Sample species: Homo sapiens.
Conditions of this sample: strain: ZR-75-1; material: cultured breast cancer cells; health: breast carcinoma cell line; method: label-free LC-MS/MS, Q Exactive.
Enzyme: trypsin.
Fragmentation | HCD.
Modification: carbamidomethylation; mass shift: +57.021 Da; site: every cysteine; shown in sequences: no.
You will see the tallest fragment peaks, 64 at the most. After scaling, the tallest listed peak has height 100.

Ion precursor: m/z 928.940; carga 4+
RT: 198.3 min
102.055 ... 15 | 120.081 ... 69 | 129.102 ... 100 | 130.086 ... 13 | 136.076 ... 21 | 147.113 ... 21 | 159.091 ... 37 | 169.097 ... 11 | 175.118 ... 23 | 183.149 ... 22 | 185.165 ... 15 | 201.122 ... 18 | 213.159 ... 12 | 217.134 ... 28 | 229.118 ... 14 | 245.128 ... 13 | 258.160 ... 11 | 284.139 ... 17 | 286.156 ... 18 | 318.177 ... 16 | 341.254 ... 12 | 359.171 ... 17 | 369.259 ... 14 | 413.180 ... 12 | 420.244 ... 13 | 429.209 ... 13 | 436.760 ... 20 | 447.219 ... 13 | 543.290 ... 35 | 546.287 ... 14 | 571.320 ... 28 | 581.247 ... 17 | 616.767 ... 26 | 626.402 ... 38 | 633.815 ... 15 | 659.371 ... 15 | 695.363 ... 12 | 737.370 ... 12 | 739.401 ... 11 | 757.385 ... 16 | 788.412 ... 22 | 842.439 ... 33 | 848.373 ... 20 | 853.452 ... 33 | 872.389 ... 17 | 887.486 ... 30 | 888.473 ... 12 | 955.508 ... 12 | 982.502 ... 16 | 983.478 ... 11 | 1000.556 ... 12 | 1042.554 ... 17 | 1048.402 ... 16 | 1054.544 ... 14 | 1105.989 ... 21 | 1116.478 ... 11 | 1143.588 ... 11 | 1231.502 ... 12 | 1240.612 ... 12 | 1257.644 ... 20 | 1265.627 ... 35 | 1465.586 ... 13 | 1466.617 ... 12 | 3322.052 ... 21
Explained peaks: 147.113 y1, 420.244 y4, 695.363 y6, 842.439 y7, 955.508 y8, 1042.554 y9, 1143.588 y10, 1257.644 y11, 369.259 b3, 571.320 b5, 757.385 b7, 1116.478 b10, 1231.502 b11, 1465.586 b13, 1105.989 b20++, 129.102 y1-H2O, 130.086 y1-NH3, 1240.612 y11-NH3, 359.171 internal NPF, 102.055 immonium E, 120.081 immonium F
Suggested sequence: RIVSDGEDEDDSFKDTSSINPFNTSLFQFSSVK selected as M+1
Confidence in the match: 90%
Could also be: none
Calculated monoisotopic mass: 3710.7224 Da | Taxon: Homo sapiens